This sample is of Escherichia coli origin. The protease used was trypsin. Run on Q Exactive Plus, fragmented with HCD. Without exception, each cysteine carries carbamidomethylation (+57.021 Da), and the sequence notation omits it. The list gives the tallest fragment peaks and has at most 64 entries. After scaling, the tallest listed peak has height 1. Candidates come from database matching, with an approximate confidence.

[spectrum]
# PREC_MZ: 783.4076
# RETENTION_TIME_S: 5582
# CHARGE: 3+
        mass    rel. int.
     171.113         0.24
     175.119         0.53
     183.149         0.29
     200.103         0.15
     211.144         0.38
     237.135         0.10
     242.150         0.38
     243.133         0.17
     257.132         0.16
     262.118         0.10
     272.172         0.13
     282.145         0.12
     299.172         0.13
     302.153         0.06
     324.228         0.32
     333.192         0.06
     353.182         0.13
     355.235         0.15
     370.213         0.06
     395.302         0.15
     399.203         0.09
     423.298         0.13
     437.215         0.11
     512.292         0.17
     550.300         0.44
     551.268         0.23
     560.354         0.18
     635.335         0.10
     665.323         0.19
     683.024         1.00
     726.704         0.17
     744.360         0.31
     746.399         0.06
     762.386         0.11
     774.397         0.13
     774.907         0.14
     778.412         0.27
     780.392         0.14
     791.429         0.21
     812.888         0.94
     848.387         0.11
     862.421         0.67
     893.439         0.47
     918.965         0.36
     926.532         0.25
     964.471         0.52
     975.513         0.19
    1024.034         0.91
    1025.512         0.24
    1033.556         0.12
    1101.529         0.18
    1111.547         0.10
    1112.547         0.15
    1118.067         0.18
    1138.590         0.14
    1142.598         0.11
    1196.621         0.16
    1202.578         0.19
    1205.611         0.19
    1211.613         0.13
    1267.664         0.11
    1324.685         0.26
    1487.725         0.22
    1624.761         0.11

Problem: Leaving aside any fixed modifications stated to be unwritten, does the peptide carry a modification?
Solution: Modifications to report: none.

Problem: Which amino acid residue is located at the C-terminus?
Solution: Arginine (R)

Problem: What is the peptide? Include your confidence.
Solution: IGMPLLVHGEVTHADIDIFDR - high, 99%

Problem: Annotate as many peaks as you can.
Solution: {"y1": 175.119, "y3": 437.215, "y4": 550.300, "y5": 665.323, "y6": 778.412, "y7": 893.439, "y8": 964.471, "y9": 1101.529, "y9^2": 551.268, "y10": 1202.578, "y13": 1487.725, "y13^2": 744.360, "y14": 1624.761, "y14^2": 812.888, "y15^2": 862.421, "y16^2": 918.965, "y17^2": 975.513, "y18^2": 1024.034, "y18^3": 683.024, "y19^3": 726.704, "y20^2": 1118.067, "b2": 171.113, "b3": 302.153, "b4": 399.203, "b5": 512.292, "internal PL-CO": 183.149, "internal PL": 211.144, "internal VH": 237.135, "internal PLL": 324.228, "internal PLLV": 423.298, "internal PLLVH": 560.354}